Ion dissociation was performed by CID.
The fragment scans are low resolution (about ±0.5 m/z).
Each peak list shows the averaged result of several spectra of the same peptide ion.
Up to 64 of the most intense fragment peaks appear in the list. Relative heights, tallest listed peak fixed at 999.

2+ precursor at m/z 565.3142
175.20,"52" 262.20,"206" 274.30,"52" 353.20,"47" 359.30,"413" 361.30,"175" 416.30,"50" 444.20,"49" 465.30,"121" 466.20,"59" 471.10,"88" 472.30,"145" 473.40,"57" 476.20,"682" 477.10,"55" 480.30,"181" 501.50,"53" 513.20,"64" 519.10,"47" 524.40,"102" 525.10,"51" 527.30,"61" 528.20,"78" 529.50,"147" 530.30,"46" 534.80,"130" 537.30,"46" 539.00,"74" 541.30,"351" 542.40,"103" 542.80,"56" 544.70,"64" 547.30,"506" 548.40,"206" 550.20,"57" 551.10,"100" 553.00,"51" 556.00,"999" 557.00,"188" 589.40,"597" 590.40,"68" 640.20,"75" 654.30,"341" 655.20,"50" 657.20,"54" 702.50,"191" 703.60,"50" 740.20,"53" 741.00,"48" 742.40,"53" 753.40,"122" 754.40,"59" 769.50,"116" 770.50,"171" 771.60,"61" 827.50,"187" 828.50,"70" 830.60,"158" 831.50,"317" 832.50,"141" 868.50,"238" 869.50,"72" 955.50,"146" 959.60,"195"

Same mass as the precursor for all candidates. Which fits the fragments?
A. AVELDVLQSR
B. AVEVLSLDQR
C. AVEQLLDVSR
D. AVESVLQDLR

C (AVEQLLDVSR). The counts of b and y ions that match are 11 for A, 7 for B, 15 for C and 6 for D.

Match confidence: confident, 99%
Matched peaks:
556.00 → precursor-H2O 2+
476.20 → y4
589.40 → y5
541.30 → b5
654.30 → b6
868.50 → b8
262.20 → y2
959.60 → y8
702.50 → y6
480.30 → y8 2+
361.30 → y3
830.60 → y7
955.50 → b9
769.50 → b7
542.40 → b5 iso1
524.40 → b5-NH3
869.50 → b8 iso1
590.40 → y5 iso1
477.10 → y4 iso1
175.20 → y1
703.60 → y6 iso1
655.20 → b6 iso1